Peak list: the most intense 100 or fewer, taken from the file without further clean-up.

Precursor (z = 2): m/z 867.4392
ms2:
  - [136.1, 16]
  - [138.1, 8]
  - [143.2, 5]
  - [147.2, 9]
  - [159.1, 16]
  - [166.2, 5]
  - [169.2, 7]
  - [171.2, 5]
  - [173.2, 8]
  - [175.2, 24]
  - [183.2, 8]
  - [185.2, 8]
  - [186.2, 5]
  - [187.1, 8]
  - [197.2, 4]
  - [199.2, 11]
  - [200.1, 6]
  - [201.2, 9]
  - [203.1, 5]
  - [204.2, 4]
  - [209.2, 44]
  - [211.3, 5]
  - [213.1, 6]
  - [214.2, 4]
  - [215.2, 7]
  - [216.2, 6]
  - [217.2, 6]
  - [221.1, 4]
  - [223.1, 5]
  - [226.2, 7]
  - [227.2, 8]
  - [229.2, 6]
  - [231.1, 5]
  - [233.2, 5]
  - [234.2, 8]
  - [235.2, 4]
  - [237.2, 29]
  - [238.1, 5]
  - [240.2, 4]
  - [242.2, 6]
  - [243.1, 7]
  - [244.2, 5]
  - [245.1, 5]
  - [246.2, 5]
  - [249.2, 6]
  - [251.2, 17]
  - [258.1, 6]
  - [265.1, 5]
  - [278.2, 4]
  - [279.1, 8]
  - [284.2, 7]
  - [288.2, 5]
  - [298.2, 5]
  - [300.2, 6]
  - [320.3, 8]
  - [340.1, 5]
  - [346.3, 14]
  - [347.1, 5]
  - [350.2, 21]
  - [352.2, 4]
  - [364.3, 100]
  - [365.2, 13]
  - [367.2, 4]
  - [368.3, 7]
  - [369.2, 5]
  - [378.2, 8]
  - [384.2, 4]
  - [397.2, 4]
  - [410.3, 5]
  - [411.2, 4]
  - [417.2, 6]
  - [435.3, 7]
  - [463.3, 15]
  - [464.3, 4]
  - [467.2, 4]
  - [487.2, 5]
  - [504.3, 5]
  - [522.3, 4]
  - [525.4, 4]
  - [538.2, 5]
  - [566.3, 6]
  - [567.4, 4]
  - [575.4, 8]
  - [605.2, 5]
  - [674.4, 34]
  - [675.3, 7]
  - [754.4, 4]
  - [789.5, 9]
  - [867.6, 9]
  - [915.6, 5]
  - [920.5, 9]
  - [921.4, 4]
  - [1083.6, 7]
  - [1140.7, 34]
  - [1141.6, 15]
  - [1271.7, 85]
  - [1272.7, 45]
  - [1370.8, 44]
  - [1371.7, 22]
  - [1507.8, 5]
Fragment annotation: 364.3 -> b3+ | 1271.7 -> y11+ | 1272.7 -> y11+ iso1 | 1370.8 -> y12+ | 209.2 -> b2-H2O+ | 674.4 -> y6+ | 1140.7 -> y10+ | 175.2 -> y1+ | 1371.7 -> y12+ iso1 | 136.1 -> immonium Y | 463.3 -> b4+ | 346.3 -> b3-H2O+ | 365.2 -> b3+ iso1 | 199.2 -> a2+ | 920.5 -> y8+ | 789.5 -> y7+ | 227.2 -> b2+ | 575.4 -> y5+ | 1083.6 -> y9+ | 435.3 -> a4+ | 675.3 -> y6+ iso1 | 417.2 -> y3+ | 487.2 -> y4-NH3+ | 504.3 -> y4+ | 1507.8 -> y13+ | 464.3 -> b4+ iso1 | 754.4 -> y13++ | 921.4 -> y8+ iso1
Putative peptide: ILHVMGYMDVASLER 0.99
Modifications: none | Elemental formula: C76H124N20O22S2 | Error: -0.1 ppm | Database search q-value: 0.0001 | Protein match: Larval-specific very high density lipoprotein precursor (726182, A0A7M6UWP8) | Protein positions: 363-377 | Protein's organism: Apis mellifera

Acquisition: Taxonomy: Apis mellifera. The peptides come from proteins digested with trypsin. Acquisition: HCD on Orbitrap Exploris 240. The fragment scans are low resolution (about ±0.5 m/z).